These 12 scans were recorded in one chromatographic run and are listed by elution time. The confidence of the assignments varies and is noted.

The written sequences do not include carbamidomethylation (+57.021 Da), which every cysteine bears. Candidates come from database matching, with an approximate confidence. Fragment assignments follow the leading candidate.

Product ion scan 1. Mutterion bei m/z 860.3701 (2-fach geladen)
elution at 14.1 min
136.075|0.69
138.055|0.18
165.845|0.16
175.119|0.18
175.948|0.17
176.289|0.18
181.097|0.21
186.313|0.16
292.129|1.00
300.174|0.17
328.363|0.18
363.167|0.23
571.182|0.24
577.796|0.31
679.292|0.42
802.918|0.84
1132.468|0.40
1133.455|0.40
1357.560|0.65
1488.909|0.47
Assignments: y1 +R 175.119, y10 1132.468, y12^2 +PQ 679.292, b2 +YQ 292.129, b3 +A 363.167, imm(Y) 136.075
Candidate: YQAPQGCSGVHECAR (prob. 90%)

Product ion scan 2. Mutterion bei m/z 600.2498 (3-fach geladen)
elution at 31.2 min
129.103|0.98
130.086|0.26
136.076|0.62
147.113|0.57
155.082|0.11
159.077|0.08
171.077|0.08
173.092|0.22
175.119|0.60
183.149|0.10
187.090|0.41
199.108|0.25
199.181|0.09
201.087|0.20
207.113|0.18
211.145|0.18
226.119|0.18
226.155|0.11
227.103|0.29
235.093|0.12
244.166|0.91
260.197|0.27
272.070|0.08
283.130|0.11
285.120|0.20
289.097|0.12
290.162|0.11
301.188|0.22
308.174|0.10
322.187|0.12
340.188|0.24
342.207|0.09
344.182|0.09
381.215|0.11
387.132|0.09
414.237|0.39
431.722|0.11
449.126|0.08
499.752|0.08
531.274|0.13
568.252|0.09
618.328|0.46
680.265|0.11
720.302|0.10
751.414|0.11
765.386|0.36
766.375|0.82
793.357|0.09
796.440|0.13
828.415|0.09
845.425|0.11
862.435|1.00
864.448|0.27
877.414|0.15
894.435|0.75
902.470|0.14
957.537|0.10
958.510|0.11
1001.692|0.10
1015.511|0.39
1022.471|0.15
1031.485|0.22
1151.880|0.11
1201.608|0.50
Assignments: y1 +R 175.119, y5 531.274, y7 +PH 765.386, y8 +P 862.435, y8^2 431.722, y9 +C 1022.471, y12^2 +ECQ 720.302, a2 235.093
Candidate: MMPECQCPPHMAGPR (prob. 90%)

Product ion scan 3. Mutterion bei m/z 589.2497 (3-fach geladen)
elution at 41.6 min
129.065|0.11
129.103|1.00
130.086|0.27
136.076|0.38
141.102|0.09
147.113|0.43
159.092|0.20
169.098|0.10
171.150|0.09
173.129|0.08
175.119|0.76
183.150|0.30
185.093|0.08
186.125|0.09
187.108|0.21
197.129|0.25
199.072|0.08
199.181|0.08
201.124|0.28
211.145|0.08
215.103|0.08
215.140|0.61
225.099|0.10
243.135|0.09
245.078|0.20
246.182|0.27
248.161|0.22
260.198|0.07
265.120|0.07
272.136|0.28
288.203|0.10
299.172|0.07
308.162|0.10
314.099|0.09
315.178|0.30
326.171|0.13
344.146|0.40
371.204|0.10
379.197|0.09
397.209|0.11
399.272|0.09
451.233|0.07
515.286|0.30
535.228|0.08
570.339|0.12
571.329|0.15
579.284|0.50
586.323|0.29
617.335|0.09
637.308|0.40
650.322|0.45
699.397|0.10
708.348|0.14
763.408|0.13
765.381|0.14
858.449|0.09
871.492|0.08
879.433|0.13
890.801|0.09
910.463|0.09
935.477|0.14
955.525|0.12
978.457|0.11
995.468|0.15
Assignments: y1 +K 147.113, b4 515.286, y1-H2O 129.103, y1-NH3 130.086, y2-H2O 186.125, y2-NH3 187.108, b3-H2O^2 185.093, imm(Y) 136.076
Candidate: KEEKCYQCFECGK (prob. 60%); or FSSCGGGGGSFGAGGGFGSR (prob. 15%)
More than one sequence is compatible with the scan.

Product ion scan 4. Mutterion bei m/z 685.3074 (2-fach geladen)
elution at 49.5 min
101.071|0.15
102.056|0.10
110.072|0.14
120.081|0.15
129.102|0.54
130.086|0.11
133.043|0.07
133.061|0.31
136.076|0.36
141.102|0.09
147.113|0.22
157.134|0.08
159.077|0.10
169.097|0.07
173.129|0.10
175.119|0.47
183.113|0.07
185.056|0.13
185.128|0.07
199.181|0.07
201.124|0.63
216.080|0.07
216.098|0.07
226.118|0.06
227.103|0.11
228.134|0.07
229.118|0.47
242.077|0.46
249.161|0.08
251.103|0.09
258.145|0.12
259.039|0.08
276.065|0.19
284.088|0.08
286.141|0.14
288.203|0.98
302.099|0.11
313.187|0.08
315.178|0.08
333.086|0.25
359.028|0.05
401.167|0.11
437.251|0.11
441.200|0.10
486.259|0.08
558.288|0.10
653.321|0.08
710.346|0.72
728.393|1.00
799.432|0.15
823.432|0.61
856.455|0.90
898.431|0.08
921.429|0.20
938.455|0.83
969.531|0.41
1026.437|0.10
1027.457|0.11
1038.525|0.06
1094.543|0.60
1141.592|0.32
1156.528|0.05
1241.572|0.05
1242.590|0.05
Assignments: y1 +R 175.119, y3 +VY 437.251, y5 +SE 653.321, y6 +G 710.346, y7 +L 823.432, y8 +D 938.455, y10 +GV 1094.543, b2 +DC 276.065, b3 +G 333.086, y8-NH3 921.429, LGS internal 258.145, imm(E) 102.056, imm(C(cam)) 133.043, imm(Y) 136.076
Candidate: DCGVDLGSEVYR (prob. 99%)
Further peaks fit a co-eluting peptide: VEGDLGAPEVDIR, 2+, precursor 685.35. Ions: b2 229.118, b3 286.141, y2 288.203, b4 401.167, y6 728.393, y7 799.432, y8 856.455, y9 969.531, y11 1141.592

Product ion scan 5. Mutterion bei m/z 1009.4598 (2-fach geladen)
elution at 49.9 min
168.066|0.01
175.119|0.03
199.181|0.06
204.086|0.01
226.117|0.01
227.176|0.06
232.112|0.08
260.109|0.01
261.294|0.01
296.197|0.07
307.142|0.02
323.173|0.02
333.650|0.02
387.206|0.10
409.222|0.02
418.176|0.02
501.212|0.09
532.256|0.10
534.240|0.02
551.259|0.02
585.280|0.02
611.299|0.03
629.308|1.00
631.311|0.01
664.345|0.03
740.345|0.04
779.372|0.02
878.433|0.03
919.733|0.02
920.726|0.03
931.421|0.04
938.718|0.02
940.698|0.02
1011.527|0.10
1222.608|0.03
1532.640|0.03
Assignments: y2 +CK 307.142, y4 +PQ 532.256, y5 +P 629.308, y8 +SSQ 931.421, y13 1532.640, b2 +LI 227.176, b3 +C 387.206, y3-NH3 418.176, y6-NH3 740.345, a2 199.181, QP internal 226.117, CV-CO internal 232.112, CV internal 260.109, QPP internal 323.173
Candidate: LICVGNDEWSSQPPQCK (prob. 90%)

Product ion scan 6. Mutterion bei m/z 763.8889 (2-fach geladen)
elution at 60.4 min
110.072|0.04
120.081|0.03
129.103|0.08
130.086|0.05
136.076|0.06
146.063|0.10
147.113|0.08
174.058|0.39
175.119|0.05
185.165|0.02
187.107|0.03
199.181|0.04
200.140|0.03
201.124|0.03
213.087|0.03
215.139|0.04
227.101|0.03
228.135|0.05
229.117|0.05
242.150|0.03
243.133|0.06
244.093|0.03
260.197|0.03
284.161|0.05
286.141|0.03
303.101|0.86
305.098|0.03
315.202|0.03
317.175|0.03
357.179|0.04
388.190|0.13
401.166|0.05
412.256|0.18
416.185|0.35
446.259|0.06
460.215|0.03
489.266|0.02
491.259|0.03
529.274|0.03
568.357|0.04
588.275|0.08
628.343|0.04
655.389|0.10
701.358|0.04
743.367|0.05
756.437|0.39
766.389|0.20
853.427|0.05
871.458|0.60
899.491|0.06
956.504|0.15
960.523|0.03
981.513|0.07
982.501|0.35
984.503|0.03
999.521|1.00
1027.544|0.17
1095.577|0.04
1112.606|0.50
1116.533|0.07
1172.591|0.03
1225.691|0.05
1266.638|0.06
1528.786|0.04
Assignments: y1 +K 147.113, y2 +L 260.197, y4 +GE 446.259, y8 899.491, y9 +G 956.504, y10 +A 1027.544, b3 +GDL 286.141, b4 +D 401.166, y1-H2O 129.103, y1-NH3 130.086
Candidate: GDLDVAGPNLEGELK (prob. 90%)

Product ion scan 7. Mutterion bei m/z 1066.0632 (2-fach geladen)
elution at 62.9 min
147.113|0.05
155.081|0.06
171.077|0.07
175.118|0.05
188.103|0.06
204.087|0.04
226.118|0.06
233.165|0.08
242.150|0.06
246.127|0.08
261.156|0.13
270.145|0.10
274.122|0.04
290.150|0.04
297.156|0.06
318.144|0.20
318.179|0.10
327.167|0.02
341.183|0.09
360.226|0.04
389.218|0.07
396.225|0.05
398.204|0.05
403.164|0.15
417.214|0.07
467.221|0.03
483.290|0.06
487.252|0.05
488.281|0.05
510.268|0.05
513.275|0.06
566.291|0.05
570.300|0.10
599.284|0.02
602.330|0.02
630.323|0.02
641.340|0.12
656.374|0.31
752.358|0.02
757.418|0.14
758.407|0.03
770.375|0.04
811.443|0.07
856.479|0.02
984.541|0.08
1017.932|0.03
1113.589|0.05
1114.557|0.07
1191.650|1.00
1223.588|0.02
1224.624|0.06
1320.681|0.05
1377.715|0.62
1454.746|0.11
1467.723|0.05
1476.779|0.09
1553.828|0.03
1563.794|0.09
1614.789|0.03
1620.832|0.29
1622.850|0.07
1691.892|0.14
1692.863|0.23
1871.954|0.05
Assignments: y1 +K 147.113, y3 +VN 360.226, y5 +GA 488.281, y7 +PA 656.374, y8 +T 757.418, y9 +V 856.479, y11 +GA 984.541, y12 +E 1113.589, y16 1454.746, y17 +V 1553.828, b2 +FL 261.156, y13-NH3 1224.624, a2 233.165
Candidate: FLPGYVGGVQEGAVTPAGAVNK (prob. 99%)

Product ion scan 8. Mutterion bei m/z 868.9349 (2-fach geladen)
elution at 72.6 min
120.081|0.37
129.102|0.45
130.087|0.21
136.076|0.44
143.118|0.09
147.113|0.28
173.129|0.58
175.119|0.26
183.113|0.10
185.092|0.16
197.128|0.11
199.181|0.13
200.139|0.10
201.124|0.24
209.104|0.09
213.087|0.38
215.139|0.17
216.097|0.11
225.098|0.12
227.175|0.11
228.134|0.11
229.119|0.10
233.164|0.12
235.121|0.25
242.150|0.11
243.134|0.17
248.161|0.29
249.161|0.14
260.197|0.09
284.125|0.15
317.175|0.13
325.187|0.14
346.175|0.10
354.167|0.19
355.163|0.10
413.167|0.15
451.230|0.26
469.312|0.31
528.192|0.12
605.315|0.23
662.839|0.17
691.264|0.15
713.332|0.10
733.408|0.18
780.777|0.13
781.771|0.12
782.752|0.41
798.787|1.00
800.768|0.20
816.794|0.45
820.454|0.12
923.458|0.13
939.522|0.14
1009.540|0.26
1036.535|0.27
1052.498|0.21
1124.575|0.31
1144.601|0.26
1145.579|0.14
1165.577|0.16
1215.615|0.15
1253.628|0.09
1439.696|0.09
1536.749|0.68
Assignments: y1 +K 147.113, y2 +T 248.161, y5 +DLE 605.315, y6 +K 733.408, y9 +DYI 1124.575, y10 +E 1253.628, y11^2 +A 662.839, y12 +D 1439.696, y13 +P 1536.749, b2 +SL 201.124, y1-H2O 129.102, y1-NH3 130.087, b2-H2O 183.113, a2 173.129, PDA internal 284.125, PDAE internal 413.167, PDAED internal 528.192, imm(Y) 136.076
Candidate: SLPDAEDYIKDLETK (prob. 99%)

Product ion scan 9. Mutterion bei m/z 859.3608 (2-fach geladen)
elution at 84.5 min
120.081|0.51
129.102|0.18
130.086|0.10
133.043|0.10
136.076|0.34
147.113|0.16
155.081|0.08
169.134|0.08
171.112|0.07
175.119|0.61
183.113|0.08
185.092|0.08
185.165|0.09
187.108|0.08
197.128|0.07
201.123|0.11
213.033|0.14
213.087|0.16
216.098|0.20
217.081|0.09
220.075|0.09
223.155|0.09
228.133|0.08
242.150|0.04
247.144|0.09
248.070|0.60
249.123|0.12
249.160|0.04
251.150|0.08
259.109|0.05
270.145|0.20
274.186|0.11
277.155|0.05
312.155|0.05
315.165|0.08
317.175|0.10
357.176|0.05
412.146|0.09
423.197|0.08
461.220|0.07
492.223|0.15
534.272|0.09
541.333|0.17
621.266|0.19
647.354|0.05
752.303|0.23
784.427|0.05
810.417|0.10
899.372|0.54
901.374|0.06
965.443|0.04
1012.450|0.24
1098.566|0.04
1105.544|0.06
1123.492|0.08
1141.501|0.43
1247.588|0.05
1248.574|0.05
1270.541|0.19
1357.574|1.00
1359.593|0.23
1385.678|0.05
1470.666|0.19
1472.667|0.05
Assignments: y1 +R 175.119, y4 +MAD 492.223, y5 +E 621.266, y6 +M 752.303, y7 +F 899.372, y8 +L 1012.450, y9 +E 1141.501, y10 +E 1270.541, y12 +IS 1470.666, b2 +SC 248.070, y9-H2O 1123.492, a2 220.075, IS-H2O internal 183.113, IS internal 201.123, SE internal 217.081, imm(F) 120.081, imm(C(cam)) 133.043
Candidate: SCISEELFMEMADR (prob. 99%)

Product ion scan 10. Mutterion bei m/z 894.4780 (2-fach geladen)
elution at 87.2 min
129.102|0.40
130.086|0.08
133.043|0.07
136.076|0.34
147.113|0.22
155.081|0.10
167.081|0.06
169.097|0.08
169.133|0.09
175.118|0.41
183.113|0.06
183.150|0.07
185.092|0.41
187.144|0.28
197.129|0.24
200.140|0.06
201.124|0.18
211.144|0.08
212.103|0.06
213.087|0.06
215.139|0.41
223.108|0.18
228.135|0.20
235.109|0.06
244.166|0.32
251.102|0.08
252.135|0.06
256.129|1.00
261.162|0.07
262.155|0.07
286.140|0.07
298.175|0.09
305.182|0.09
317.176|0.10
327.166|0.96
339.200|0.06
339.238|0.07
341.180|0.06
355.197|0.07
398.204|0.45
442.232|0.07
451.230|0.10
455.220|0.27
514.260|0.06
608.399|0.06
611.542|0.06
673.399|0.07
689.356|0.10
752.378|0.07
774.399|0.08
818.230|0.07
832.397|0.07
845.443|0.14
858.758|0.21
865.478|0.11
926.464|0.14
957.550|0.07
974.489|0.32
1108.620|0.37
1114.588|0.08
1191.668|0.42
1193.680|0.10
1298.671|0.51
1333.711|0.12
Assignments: y1 +K 147.113, y2 +P 244.166, y10 1108.620, b2 +(ac)-AA 185.092, b3 +A 256.129, b4 +A 327.166, b5 +A 398.204, b6 +G 455.220, y1-H2O 129.102, y1-NH3 130.086, y3-H2O 339.238, b2-H2O 167.081, a3 228.135, GPG internal 212.103, PLS internal 298.175, GAPL internal 339.200
Candidate: (ac)-AAAAAGPGAPLSPDELLPK (prob. 90%)

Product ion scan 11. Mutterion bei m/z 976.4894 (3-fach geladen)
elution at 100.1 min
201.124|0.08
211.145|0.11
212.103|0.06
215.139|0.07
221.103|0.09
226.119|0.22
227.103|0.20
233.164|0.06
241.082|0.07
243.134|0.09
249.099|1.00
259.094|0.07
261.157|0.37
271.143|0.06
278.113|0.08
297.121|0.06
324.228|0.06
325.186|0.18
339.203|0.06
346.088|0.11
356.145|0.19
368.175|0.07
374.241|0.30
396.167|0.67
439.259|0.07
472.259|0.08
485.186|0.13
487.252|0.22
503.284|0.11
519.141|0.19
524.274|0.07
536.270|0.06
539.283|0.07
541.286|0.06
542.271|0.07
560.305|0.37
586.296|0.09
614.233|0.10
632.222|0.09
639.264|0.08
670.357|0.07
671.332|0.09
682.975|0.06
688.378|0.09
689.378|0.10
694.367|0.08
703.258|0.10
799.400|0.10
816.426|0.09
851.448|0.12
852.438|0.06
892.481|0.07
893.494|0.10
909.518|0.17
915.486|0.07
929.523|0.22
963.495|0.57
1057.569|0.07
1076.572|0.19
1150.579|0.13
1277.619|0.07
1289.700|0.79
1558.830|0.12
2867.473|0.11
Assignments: y2 +NK 261.157, y3 +L 374.241, y4 +E 503.284, y5 +G 560.305, y7 +QQ 816.426, y8 +F 963.495, y9 +L 1076.572, b3 +GPA 226.119, b5 +FV 472.259, b6 +N 586.296, b9 +PLI 909.518, y6-H2O 670.357, y6-NH3 671.332, y7-NH3 799.400, PLI internal 324.228, NPL internal 325.186, PEE internal 356.145, PEEE internal 485.186, PEEEE internal 614.233
Candidate: GPAFVNPLILESPEEEELFQQGELNK (prob. 90%)

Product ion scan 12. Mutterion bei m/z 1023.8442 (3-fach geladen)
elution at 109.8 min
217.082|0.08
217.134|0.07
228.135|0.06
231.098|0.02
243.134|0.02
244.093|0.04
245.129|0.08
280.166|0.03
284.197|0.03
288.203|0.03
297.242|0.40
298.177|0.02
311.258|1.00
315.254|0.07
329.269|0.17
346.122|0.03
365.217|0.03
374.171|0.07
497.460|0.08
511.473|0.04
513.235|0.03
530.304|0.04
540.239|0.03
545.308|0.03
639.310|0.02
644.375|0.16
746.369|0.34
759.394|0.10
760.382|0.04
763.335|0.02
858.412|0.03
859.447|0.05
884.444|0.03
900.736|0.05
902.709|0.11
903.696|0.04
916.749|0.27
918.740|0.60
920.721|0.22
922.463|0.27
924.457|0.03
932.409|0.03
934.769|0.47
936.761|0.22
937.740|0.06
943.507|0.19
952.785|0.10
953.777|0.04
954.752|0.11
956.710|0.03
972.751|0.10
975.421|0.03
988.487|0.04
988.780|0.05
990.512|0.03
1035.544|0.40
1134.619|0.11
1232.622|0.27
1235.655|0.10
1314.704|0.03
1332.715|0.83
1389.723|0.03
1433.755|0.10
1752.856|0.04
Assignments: y2 +LR 288.203, y4 +QE 545.308, y5 +V 644.375, y6 +D 759.394, y7 +Y 922.463, y8 +L 1035.544, y9 +V 1134.619, y10 +T 1235.655, y11 +P 1332.715, y12 +T 1433.755, y15 +GMM 1752.856, b2 +SE 217.082, y11-H2O 1314.704, y16-H2O^2 924.457, y21-H2O^2 1232.622, b9-NH3 975.421, PTV-H2O internal 280.166, ILG internal 284.197, PTV internal 298.177
Candidate: SELSGNFEQVILGMMTPTVLYDVQELR (prob. 90%)

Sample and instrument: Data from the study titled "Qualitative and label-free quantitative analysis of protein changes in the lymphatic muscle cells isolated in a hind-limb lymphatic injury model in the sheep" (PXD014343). The origin of the sample is Ovis aries. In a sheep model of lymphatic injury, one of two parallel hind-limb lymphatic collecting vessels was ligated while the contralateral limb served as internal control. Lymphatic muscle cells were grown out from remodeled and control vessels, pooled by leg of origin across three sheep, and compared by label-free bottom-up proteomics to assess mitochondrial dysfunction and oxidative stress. Sample details: material: primary lymphatic muscle cells (cultured); medium: DMEM high glucose with 10% fetal bovine serum; pooling: cells pooled from three sheep by leg of origin. Proteolytic enzyme: trypsin. The instrument used was Q Exactive.